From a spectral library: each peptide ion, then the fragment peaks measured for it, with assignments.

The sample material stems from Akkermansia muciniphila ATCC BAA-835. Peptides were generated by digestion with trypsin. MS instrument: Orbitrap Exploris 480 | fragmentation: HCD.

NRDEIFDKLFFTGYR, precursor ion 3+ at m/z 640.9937
[
101.071[8]
115.086[7]
120.081[30] [Imm-F]
129.102[55]
136.076[4] [Imm-Y]
143.081[6]
147.113[4]
175.119[6] [y1]
226.119[14]
228.134[12]
233.165[5]
244.129[11] [internal DK]
258.109[5]
271.144[4]
275.208[4]
329.145[3]
341.219[4]
373.181[3]
386.177[4] [b3]
391.198[4] [internal FDK]
395.203[7] [y3]
440.177[3]
475.269[3]
479.226[3] [y4-NH3]
496.251[21] [y4]
515.221[19] [b4]
516.301[4]
552.297[10]
557.288[29] [b9-H2O²⁺]
566.293[28] [b9²⁺]
583.282[3]
588.304[3]
600.309[3] [a5]
625.831[8]
626.320[5]
628.305[33] [b5]
634.992[5] [p-H2O³⁺]
635.318[7] [p-NH3³⁺]
643.320[53] [y5]
726.890[7]
745.452[4]
747.377[9] [a6]
762.409[7]
775.373[31] [b6]
790.388[100] [y6]
826.930[6]
828.424[10]
851.502[3]
873.379[3] [b7-NH3]
882.443[3]
890.400[64] [b7]
892.472[4]
903.473[45] [y7]
907.426[12]
941.509[9]
949.536[27]
1018.495[18] [b8]
1020.544[3]
1031.567[5] [y8]
1035.630[4]
1048.605[10]
1054.595[10]
1146.597[5] [y9]
1195.672[6]
]
Match probability: 0.99

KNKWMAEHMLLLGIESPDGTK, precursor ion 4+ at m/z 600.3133
[
102.055[26] [Imm-E]
104.053[11] [Imm-M]
110.071[21] [Imm-H]
120.081[18]
129.102[64] [y1-H2O]
136.076[42]
143.118[23] [internal LG-CO]
147.112[10] [y1]
171.112[9] [internal LG]
175.119[18]
213.087[8] [internal PD]
226.119[8] [b2-NH3]
259.134[26] [y5²⁺]
305.182[30] [y3]
350.192[25]
357.140[28] [internal SPDG]
361.183[11]
420.208[12] [y4]
474.267[21]
499.249[11] [y5-H2O]
513.249[15] [b8²⁺]
517.261[66] [y5]
525.266[9]
540.773[15]
544.776[8]
553.553[11]
578.772[48] [b9²⁺]
585.292[9]
586.283[11] [y6-H2O]
591.322[12]
595.362[10]
604.293[84] [y6]
621.316[28]
628.342[13]
635.315[100] [b10²⁺]
663.336[11]
663.822[10]
664.329[12]
677.859[19]
678.361[19] [y13-H2O²⁺]
683.343[9] [b11-NH3²⁺]
691.857[68] [b11²⁺]
699.379[34]
715.325[39] [y7-H2O]
720.365[16]
725.369[8]
733.335[97] [y7]
748.399[22] [b12²⁺]
768.406[9]
770.425[11]
775.407[13]
776.909[89] [b13²⁺]
778.391[17]
785.390[10]
786.933[10]
789.382[15]
833.452[13] [b14²⁺]
846.420[12] [y8]
849.405[12]
885.442[8]
902.465[15]
903.444[31] [y9]
989.507[13]
1183.724[25]
]
Match probability: 0.99

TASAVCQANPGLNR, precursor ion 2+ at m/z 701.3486
[
110.071[9]
129.102[34]
145.097[11] [a2]
147.113[4]
159.076[4] [internal AS]
167.092[4]
173.092[14] [b2]
175.119[12] [y1]
195.088[8]
204.134[4]
222.088[5]
239.114[36]
242.113[11] [b3-H2O]
258.144[4] [internal SAV]
260.124[9] [b3]
289.160[4] [y2]
313.150[27] [b4-H2O]
317.191[5]
331.161[15] [b4]
352.197[24]
402.237[7] [a5]
412.220[8] [b5-H2O]
414.237[5]
430.231[6] [b5]
465.283[4]
513.278[9]
556.319[43] [y5]
661.375[5]
665.356[8]
668.354[6]
669.847[6]
670.363[26] [y6]
684.337[4]
691.798[8]
692.315[13]
720.373[11]
732.404[14]
741.399[27] [y7]
784.890[9]
787.268[8]
811.404[4]
820.411[29]
831.462[6]
846.429[7]
847.436[9]
869.458[20] [y8]
876.953[28]
888.489[22]
924.490[4]
933.493[30]
955.441[7] [y9-NH3]
972.467[100] [y9]
975.530[7]
987.393[8]
988.383[4]
1025.547[11]
1071.536[33] [y10]
1142.579[8] [y11]
1158.451[4]
1159.435[17]
1210.624[4]
1229.604[14] [y12]
1232.635[4]
1272.519[11]
]
Match probability: 0.99